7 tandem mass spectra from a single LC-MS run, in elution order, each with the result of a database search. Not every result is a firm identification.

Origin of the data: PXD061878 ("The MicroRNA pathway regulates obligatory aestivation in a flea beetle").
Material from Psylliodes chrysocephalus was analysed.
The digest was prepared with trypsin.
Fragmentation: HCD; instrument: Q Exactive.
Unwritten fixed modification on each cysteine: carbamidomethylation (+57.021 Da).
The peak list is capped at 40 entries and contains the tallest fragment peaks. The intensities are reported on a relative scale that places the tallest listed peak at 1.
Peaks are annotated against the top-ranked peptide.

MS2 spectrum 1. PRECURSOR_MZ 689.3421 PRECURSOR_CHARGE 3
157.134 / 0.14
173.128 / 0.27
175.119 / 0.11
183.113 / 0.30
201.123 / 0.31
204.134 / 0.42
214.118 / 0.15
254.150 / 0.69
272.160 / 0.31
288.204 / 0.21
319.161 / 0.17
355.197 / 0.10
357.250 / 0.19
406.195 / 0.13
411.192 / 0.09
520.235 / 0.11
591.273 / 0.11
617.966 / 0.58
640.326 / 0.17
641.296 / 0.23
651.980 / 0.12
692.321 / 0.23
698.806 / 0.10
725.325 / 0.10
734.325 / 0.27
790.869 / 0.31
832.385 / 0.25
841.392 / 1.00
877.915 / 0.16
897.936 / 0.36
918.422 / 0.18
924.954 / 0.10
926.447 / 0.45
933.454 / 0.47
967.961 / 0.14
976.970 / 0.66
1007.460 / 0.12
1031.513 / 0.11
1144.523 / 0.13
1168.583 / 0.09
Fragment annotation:
| m/z | ion |
|---|---|
| 173.128 | a2 |
| 183.113 | b2-H2O |
| 201.123 | b2 |
| 204.134 | y2 |
| 254.150 | b3-H2O |
| 272.160 | b3 |
| 319.161 | y3 |
| 406.195 | y4 |
| 520.235 | y5 |
| 591.273 | y6 |
| 641.296 | y12 2+ |
| 692.321 | y7 |
| 698.806 | y13 2+ |
| 725.325 | y14-H2O 2+ |
| 734.325 | y14 2+ |
| 790.869 | y15 2+ |
| 832.385 | y16-H2O 2+ |
| 841.392 | y16 2+ |
| 897.936 | y17 2+ |
| 933.454 | y18 2+ |
| 967.961 | y19-H2O 2+ |
| 976.970 | y19 2+ |
| 1007.460 | y10 |
| 1144.523 | y11 |
Best candidate: ISAITLADHHDSITANSN(+0.98)GK
Certainty: near certain

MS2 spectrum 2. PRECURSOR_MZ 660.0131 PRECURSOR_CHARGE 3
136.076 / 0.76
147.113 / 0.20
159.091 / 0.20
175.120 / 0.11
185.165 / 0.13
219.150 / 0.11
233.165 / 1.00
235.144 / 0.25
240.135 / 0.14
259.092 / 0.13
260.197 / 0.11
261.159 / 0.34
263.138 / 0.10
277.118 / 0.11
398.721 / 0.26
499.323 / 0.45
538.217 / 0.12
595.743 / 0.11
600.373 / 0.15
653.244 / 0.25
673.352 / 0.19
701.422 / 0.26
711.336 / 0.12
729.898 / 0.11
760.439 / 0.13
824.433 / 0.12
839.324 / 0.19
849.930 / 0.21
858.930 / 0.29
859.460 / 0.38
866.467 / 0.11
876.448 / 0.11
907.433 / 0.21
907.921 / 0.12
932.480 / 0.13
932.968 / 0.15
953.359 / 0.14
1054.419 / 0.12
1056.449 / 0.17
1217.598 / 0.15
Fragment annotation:
| m/z | ion |
|---|---|
| 147.113 | y1 |
| 233.165 | a2 |
| 240.135 | int PAA |
| 259.092 | int EE |
| 260.197 | y2 |
| 261.159 | b2 |
| 277.118 | int FE |
| 499.323 | y5 |
| 600.373 | y6 |
| 673.352 | y13 2+ |
| 701.422 | y7 |
| 729.898 | y14 2+ |
| 760.439 | b6 |
| 849.930 | y16-H2O 2+ |
| 858.930 | y16 2+ |
| 907.433 | b17-NH3 2+ |
| 932.480 | y17 2+ |
| 1217.598 | y12 |
Best candidate: LFEEIKNDEGTTTPAALK selected as M+1
Certainty: near certain

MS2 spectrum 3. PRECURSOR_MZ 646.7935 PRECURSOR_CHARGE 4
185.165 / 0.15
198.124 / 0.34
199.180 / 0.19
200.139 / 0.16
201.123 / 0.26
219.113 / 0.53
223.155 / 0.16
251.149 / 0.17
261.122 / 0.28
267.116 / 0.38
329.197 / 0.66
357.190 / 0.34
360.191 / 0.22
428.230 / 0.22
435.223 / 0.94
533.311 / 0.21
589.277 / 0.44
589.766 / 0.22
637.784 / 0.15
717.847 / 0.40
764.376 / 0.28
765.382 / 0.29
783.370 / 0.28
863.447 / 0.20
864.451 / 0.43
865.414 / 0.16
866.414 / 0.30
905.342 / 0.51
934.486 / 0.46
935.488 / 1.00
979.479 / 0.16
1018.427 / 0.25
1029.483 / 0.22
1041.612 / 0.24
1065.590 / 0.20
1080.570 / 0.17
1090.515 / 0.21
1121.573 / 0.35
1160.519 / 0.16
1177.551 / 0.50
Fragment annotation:
| m/z | ion |
|---|---|
| 267.116 | a2 |
| 589.277 | y10 2+ |
| 717.847 | y13 2+ |
| 783.370 | y14 2+ |
| 905.342 | b8 |
| 1018.427 | b9 |
| 1090.515 | y9 |
| 1160.519 | y10-NH3 |
| 1177.551 | y10 |
Best candidate: YMN(+0.98)GHSDVIMGSISTNDHALYEK selected as M+1
Certainty: toss-up

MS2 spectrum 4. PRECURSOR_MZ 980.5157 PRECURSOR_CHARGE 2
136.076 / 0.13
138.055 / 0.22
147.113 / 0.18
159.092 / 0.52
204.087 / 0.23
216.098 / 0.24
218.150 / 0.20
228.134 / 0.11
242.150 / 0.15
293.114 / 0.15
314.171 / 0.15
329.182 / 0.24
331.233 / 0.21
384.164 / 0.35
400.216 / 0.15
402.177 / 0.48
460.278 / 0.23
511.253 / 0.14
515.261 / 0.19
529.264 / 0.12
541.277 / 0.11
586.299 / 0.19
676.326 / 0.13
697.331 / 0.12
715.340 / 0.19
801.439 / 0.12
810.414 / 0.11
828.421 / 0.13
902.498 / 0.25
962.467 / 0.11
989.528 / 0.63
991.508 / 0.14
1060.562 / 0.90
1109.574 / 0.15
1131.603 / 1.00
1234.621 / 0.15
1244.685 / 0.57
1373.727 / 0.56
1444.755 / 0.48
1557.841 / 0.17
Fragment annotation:
| m/z | ion |
|---|---|
| 147.113 | y1 |
| 159.092 | W immonium |
| 216.098 | int SQ |
| 218.150 | y2 |
| 228.134 | int NL |
| 242.150 | int QL |
| 314.171 | int LAE |
| 329.182 | int SQL |
| 331.233 | y3 |
| 384.164 | b3-H2O |
| 400.216 | int SQLA |
| 402.177 | b3 |
| 460.278 | y4 |
| 515.261 | b4 |
| 586.299 | b5 |
| 697.331 | b6-H2O |
| 715.340 | b6 |
| 801.439 | y7 |
| 810.414 | b7-H2O |
| 828.421 | b7 |
| 902.498 | y8 |
| 989.528 | y9 |
| 1060.562 | y10 |
| 1131.603 | y11 |
| 1244.685 | y12 |
| 1373.727 | y13 |
| 1444.755 | y14 |
| 1557.841 | y15 |
Best candidate: WSQLAELAASTNNLELAK selected as M+1
Certainty: near certain

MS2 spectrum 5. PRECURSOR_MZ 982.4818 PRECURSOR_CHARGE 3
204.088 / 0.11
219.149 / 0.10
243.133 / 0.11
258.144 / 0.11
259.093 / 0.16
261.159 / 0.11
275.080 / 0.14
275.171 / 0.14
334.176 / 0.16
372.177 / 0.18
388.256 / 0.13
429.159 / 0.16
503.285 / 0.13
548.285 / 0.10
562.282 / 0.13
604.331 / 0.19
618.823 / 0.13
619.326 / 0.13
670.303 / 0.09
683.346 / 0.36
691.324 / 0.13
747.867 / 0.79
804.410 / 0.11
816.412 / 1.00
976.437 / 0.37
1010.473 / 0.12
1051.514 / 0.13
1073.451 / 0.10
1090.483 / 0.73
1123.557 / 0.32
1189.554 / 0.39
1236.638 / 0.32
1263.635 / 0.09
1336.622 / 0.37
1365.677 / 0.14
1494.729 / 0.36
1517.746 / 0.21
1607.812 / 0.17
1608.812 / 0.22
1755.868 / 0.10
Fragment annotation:
| m/z | ion |
|---|---|
| 243.133 | int IE |
| 258.144 | y2-NH3 |
| 259.093 | int EE |
| 261.159 | int IF |
| 275.080 | int NC |
| 275.171 | y2 |
| 372.177 | int IEE |
| 388.256 | y3 |
| 429.159 | int PDTD |
| 503.285 | y4 |
| 562.282 | b10 2+ |
| 604.331 | y5 |
| 618.823 | b11 2+ |
| 619.326 | b11 2+ isotope |
| 670.303 | int PDTDIQ |
| 683.346 | b12 2+ |
| 747.867 | b13 2+ |
| 804.410 | b14 2+ |
| 816.412 | y7 |
| 976.437 | y8 |
| 1010.473 | b9 |
| 1073.451 | y9-NH3 |
| 1090.483 | y9 |
| 1123.557 | b10 |
| 1189.554 | y10 |
| 1236.638 | b11 |
| 1336.622 | y11 |
| 1365.677 | b12 |
| 1494.729 | b13 |
| 1607.812 | b14 |
| 1608.812 | b14 isotope |
Best candidate: LAMQLNDHSLIEEIFVNCPDTDIQK selected as M+2
Certainty: near certain

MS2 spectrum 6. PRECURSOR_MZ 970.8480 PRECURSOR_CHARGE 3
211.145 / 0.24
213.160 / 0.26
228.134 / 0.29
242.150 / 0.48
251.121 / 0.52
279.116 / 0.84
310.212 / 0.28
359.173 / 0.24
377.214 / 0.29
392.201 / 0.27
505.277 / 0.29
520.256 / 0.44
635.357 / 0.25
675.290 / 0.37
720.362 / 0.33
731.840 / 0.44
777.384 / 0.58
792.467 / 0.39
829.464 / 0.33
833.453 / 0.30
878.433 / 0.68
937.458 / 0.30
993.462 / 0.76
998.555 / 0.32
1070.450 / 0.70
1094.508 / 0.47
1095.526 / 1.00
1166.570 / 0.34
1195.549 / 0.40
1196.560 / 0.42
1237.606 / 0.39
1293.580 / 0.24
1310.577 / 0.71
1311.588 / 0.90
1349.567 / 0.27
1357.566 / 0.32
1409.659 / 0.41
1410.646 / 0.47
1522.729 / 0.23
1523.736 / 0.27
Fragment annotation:
| m/z | ion |
|---|---|
| 211.145 | int PL |
| 213.160 | int LV |
| 242.150 | int LQ |
| 251.121 | a2 |
| 279.116 | b2 |
| 310.212 | int PLV |
| 377.214 | y3 |
| 392.201 | b3 |
| 505.277 | y4 |
| 520.256 | b4 |
| 720.362 | y6 |
| 777.384 | y7 |
| 829.464 | b7 |
| 878.433 | y8 |
| 993.462 | y9 |
| 1094.508 | y10 |
| 1195.549 | y11 |
| 1196.560 | y11 isotope |
| 1310.577 | y12 |
| 1311.588 | y12 isotope |
| 1409.659 | y13 |
| 1522.729 | y14 |
| 1523.736 | y14 isotope |
Best candidate: FMLQPLVIGSSIVLVDTTDTGSQQTTR selected as M+3
Certainty: near certain

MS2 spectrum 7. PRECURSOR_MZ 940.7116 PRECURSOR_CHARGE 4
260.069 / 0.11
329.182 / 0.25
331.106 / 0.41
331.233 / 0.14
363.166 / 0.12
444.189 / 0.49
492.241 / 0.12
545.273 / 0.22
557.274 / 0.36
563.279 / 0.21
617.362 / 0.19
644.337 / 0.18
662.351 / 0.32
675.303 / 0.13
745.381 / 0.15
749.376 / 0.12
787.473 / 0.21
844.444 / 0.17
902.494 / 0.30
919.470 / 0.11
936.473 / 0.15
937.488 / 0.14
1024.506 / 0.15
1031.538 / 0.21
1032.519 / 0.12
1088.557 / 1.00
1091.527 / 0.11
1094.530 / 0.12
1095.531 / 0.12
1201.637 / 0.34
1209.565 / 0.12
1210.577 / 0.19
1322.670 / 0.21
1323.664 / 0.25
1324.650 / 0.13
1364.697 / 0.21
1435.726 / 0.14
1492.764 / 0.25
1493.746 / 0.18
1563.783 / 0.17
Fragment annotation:
| m/z | ion |
|---|---|
| 329.182 | b3 |
| 331.233 | y3 |
| 363.166 | int QYA |
| 492.241 | b4 |
| 545.273 | b5-H2O |
| 563.279 | b5 |
| 617.362 | y6 |
| 644.337 | b6-H2O |
| 662.351 | b6 |
| 749.376 | b7 |
| 787.473 | y8 |
| 844.444 | b8-H2O |
| 902.494 | y9 |
| 1031.538 | y10 |
| 1088.557 | y11 |
| 1091.527 | b11 |
| 1201.637 | y12 |
| 1364.697 | y13 |
| 1435.726 | y14 |
| 1492.764 | y15 |
| 1563.783 | y16 |
Best candidate: TVQYAVSLGGDTDTIACMAGAIAGAYLGEDGINTALAK selected as M+1
Certainty: very likely